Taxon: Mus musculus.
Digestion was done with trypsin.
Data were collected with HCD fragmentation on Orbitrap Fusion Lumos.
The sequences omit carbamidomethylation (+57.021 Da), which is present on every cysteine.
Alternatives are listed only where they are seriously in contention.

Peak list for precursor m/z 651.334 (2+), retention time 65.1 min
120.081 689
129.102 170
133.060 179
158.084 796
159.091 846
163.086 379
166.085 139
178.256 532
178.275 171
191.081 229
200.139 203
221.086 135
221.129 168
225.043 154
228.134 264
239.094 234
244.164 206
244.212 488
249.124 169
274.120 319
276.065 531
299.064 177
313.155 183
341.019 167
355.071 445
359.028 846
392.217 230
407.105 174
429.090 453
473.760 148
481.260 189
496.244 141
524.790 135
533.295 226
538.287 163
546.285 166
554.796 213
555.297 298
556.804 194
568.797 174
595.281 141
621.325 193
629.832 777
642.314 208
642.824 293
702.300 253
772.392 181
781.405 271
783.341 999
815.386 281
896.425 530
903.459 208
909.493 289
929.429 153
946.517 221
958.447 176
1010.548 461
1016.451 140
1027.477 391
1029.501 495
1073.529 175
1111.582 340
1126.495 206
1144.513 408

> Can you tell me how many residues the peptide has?
It has 10 residues.

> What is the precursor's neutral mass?
1300.653 Da, where the mass equals 2 times (m/z − 1.00728).

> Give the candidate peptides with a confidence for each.
[+43.0058]-FTTKRPNTFF (confidence 0.90)

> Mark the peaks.
166.085 y1; 313.155 y2; 781.405 y6; 909.493 y7; 1010.548 y8; 1111.582 y9; 191.081 b1; 568.797 b9(2+); 274.120 b2-H2O; 163.086 a1; 642.824 prec-NH3(2+); 120.081 Imm-F